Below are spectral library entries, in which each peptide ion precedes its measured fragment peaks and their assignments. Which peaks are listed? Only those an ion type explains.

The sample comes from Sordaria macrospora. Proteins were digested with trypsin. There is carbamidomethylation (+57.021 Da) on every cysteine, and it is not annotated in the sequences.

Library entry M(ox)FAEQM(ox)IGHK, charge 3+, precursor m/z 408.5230
86.095 788 L/I immonium
101.071 193 Q immonium
110.072 402 H immonium
120.081 505 F immonium
129.102 424 y1-H2O
130.086 235 y1-NH3
147.113 378 y1
173.092 221 AE-CO internal
195.088 540 GH internal
201.087 121 AE internal
266.160 180 y2-H2O
267.116 484 a2
284.172 232 y2
295.111 209 b2
302.149 157 b3-CH4SO
308.171 200 IGH internal
323.183 180 y3-H2O
341.192 999 y3
366.148 140 b3
431.192 140 b4-CH4SO
436.267 156 y4-H2O
454.277 587 y4
537.316 207 y5-CH4SO
559.253 402 b5-CH4SO
601.312 235 y5
840.398 339 y7-H2O
858.407 135 y7
ID confidence: confident, 99%

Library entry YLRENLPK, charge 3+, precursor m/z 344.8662
84.081 164 K-NH3 immonium
86.097 290 L/I immonium
101.108 24 K immonium
129.102 116 y1-H2O
130.087 43 y1-NH3
136.076 999 Y immonium
147.113 94 y1
226.155 105 y2-H2O
227.139 12 y2-NH3
244.165 339 y2
249.160 77 a2
357.251 13 y3
378.720 71 y6^2+
400.193 31 REN internal
426.751 30 y7-NH3^2+
513.277 198 LREN internal
648.343 10 a5
659.310 16 b5-NH3
676.340 110 b5
789.426 10 b6
869.520 298 y7
ID confidence: confident, 99%

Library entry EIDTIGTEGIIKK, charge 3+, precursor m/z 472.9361
102.055 165 a1
129.102 531 y1-H2O
147.112 245 y1
215.139 645 a2
225.123 363 b2-H2O
275.207 325 y2
340.150 156 b3-H2O
388.290 149 y3
423.258 242 y8^2+
441.198 326 b4-H2O
558.395 342 y5
687.439 343 y6
827.490 167 y8-H2O
845.507 999 y8
ID confidence: confident, 99%

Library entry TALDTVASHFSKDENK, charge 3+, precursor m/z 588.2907
129.102 177 y1-H2O
145.097 999 a2
147.112 64 y1
173.092 599 b2
173.128 69 TV-CO internal
183.112 73 TV-H2O internal
201.123 84 TV internal
217.081 64 DT internal
229.117 84 LD internal
261.156 152 y2
298.138 76 DTV-H2O internal
312.155 57 LDT-H2O internal
316.149 38 DTV internal
330.164 116 LDT internal
372.187 63 y3-H2O
390.196 61 y3
505.224 63 y4
546.260 48 y9^2+
581.776 98 y10^2+
720.348 152 y6
795.890 330 y14^2+
849.415 491 y7-H2O
850.393 39 y7-NH3
867.426 250 y7
1004.473 177 y8
1091.506 217 y9
1162.553 257 y10
1362.651 190 y12
1477.697 387 y13
ID confidence: confident, 99%

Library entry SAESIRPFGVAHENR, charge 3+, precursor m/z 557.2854
131.082 485 a2
159.076 255 b2
173.091 18 AE-CO internal
175.119 50 y1
201.087 19 AE internal
209.103 17 AH internal
288.119 30 b3
289.161 132 y2
357.223 23 SIR internal
418.204 92 y3
486.265 31 ESIR internal
528.273 32 y14^3+
555.263 302 y4
626.300 246 y5
644.334 28 b6
683.351 28 y12-NH3^2+
782.391 57 y7
929.466 19 y8
945.478 146 b9
1016.548 50 a10
1026.509 201 y9
1044.549 64 b10
1087.591 30 a11
1115.581 74 b11
1182.608 79 y10
1295.697 133 y11
1382.728 618 y12
1493.758 203 y13-H2O
1511.771 999 y13
1582.813 176 y14
ID confidence: confident, 99%